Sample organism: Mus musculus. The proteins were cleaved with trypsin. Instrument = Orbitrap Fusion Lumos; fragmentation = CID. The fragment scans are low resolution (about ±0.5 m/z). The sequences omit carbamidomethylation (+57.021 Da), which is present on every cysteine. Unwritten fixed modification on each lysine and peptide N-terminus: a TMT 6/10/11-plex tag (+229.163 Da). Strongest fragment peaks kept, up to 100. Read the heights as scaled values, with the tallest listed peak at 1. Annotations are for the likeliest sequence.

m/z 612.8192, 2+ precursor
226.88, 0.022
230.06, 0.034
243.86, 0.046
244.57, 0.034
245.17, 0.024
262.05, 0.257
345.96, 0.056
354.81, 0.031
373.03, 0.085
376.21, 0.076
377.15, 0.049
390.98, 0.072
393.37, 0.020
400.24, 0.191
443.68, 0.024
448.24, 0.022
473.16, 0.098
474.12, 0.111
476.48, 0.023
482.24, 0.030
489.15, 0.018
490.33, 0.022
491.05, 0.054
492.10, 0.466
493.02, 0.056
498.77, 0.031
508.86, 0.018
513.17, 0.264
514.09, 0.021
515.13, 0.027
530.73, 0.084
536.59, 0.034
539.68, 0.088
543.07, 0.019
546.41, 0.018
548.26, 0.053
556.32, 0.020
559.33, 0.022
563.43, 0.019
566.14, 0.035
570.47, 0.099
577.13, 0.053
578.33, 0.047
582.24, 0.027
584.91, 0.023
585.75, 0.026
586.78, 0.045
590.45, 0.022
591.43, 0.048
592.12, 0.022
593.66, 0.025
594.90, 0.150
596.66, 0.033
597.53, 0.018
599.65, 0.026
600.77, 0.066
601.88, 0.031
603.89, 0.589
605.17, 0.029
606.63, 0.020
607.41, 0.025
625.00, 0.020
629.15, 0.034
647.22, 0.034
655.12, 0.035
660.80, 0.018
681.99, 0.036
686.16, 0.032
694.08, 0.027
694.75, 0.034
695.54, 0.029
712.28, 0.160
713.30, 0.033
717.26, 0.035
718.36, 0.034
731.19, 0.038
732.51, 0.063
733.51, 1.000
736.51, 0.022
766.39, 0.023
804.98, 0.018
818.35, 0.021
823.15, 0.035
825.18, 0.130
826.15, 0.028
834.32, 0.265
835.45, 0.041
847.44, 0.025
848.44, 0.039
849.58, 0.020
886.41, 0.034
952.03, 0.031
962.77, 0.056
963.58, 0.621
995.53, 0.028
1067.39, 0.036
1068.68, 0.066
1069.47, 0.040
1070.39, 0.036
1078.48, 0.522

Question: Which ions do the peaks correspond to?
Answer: 262.05 = y2 +DQ, 390.98 = y3 +E, 492.10 = y4 +T, 655.12 = y5 +Y, 712.28 = y6 +G, 825.18 = y7 +L, 400.24 = b2 +GI, 513.17 = b3 +L, 570.47 = b4 +G, 733.51 = b5 +Y, 834.32 = b6 +T, 963.58 = b7 +E, 1078.48 = b8 +D, 373.03 = y3-18, 474.12 = y4-18, 603.89 = precursor-18^2, 493.02 = y4 iso1, 514.09 = b3 iso1, 713.30 = y6 iso1, 826.15 = y7 iso1, 835.45 = b6 iso1

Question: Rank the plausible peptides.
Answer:
- GILGYTEDQ [firm]